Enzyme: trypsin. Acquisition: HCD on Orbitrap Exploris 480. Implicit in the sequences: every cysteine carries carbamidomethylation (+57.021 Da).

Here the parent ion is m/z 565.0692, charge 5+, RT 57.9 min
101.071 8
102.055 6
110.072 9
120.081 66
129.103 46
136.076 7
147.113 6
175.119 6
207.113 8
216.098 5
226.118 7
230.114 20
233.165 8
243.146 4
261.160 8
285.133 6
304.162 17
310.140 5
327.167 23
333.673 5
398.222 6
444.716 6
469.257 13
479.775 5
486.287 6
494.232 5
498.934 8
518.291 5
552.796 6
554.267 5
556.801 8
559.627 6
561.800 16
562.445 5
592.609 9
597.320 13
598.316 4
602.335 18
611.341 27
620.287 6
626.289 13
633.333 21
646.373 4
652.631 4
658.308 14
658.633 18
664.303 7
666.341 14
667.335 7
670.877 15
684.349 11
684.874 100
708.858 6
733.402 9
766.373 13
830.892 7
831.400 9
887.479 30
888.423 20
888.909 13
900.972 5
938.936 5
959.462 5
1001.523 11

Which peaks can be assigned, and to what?
175.119 → y1 +R
304.162 → y2 +E
708.858 → y12 2+
766.373 → y13 2+ +D
830.892 → y14 2+ +E
554.267 → y14 3+
888.423 → y15 2+ +N(deam)
592.609 → y15 3+
938.936 → y16 2+ +T
626.289 → y16 3+
664.303 → y17 3+ +N
285.133 → b2 +HF
398.222 → b3 +L
469.257 → b4 +A
597.320 → b5 +Q
684.349 → b6 +S
666.341 → b6-H2O
333.673 → b6-H2O 2+
101.071 → immonium Q
102.055 → immonium E
110.072 → immonium H
120.081 → immonium F
831.400 → y14 2+ isotope

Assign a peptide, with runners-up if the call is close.
HFLAQSFNTN(deam)EDTAEKLRSPDDER
ID confidence: fairly high

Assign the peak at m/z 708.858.
m/z 708.858 is due to y12 2+, that is, the last 12 residues (TAEKLRSPDDER), charge 2+.

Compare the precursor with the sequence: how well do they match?
The calculated value is m/z 565.0663, and the resulting error is +5.1 ppm.

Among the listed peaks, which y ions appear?
y1, y2, y12, y13, y14, y15, y16 and y17.